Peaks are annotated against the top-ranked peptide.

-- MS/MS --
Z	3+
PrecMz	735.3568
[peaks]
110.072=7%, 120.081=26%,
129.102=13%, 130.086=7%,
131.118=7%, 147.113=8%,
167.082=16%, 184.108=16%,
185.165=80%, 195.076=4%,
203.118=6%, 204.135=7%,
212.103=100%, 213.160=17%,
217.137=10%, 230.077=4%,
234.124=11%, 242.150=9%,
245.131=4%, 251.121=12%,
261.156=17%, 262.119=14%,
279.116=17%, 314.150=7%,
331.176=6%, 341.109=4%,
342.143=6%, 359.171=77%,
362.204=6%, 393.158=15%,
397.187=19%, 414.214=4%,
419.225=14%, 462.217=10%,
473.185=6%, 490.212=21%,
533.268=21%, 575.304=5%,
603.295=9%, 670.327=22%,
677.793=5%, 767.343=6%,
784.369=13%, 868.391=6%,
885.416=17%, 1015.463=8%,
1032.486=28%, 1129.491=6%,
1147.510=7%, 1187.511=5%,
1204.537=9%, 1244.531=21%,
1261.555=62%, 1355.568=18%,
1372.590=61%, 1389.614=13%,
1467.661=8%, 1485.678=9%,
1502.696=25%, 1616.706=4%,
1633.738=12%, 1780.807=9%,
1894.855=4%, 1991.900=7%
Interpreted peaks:
110.072 imm(H)
120.081 imm(F)
129.102 y1-H2O
130.086 y1-NH3
147.113 y1
184.108 PN-CO internal
185.165 a2
204.135 y2
212.103 PN internal
213.160 b2
217.137 ML-CO internal
230.077 GGD internal
234.124 NF-CO internal
242.150 LQ internal
245.131 ML internal
251.121 FM-CO internal
261.156 y3
262.119 NF internal
279.116 FM internal
359.171 PNF internal
362.204 y4
393.158 NFM internal
419.225 y5
490.212 PNFM internal
533.268 y6
603.295 PNFML internal
670.327 y7
767.343 y8-NH3
784.369 y8
868.391 y9-NH3
885.416 y9
1015.463 y10-NH3
1032.486 y10
1147.510 y11
1187.511 y12-NH3
1204.537 y12
1244.531 y13-NH3
1261.555 y13
1372.590 y14-NH3
1389.614 y14
1485.678 y15-NH3
1502.696 y15
1616.706 y16-NH3
1633.738 y16
1780.807 y17
1894.855 y18
1991.900 y19
Plausible peptides:
1. VIPNFMLQGGDFTNHNGTGGK, secure
PTMs: none | Calculated mass: 2203.0480 Da | Precursor mass error: +0.2 ppm | Explained intensity: 87% | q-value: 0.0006 | Precursor neutral mass: 2203.049 Da

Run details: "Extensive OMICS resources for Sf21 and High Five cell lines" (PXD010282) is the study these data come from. The study's record names Spodoptera frugiperda and Trichoplusia ni. Proteins were digested with trypsin. Multiply charged fragments may be listed at their singly charged m/z, since the data were charge-deconvoluted.